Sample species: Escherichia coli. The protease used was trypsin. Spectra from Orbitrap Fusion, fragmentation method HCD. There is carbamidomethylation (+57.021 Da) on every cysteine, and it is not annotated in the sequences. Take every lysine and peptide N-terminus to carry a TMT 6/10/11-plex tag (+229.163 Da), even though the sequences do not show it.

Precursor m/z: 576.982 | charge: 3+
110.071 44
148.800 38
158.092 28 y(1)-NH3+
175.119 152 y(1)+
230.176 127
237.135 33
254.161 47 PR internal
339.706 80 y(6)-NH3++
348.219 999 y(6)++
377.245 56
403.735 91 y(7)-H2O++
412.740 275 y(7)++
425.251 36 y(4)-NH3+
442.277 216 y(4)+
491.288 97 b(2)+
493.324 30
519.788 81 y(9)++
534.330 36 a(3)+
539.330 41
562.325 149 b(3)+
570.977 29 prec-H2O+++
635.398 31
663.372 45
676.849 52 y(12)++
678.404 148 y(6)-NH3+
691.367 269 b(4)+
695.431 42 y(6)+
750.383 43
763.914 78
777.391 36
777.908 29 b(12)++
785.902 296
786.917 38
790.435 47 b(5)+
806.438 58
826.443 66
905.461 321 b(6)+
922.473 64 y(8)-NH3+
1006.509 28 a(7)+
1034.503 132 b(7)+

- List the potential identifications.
  FNAEVDEPRPGLR, 99%

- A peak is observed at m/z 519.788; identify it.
  The peak at m/z 519.788 belongs to y(9)++, i.e. the last 9 residues (VDEPRPGLR), charge 2+.